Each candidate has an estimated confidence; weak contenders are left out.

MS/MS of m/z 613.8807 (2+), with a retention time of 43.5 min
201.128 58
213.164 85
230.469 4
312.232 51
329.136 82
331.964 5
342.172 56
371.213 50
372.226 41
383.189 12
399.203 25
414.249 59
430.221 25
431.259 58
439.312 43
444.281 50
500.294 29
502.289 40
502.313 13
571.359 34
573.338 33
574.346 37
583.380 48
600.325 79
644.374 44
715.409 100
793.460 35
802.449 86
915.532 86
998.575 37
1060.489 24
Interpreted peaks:
* 502.289 = y5
* 573.338 = y6 +A
* 644.374 = y7 +A
* 715.409 = y8 +A
* 802.449 = y9 +S
* 915.532 = y10 +L
* 213.164 = b2 +VI
* 312.232 = b3 +V
* 583.380 = b6 +LSA
Potential peptides:
- VIVLSAAAQGIGK - 99%
Modifications: none
Mass error: +6.0 ppm
Explained intensity: 40%
Cleavages seen: 7 of 12
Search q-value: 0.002
Precursor neutral mass: 1225.747 Da

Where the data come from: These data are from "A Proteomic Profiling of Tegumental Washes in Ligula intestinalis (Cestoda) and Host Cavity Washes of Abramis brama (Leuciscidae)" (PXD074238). The study characterises the host–parasite interface between Ligula intestinalis plerocercoids and their fish host, the common bream. Proteomes of tegumental washes from the parasite surface and of body cavity washes from infected and uninfected bream were compared, with each sample run in duplicate. Sample details: extract: PBS wash with protease inhibitors. Peptides were produced with trypsin as the protease. Source instrument: timsTOF Pro.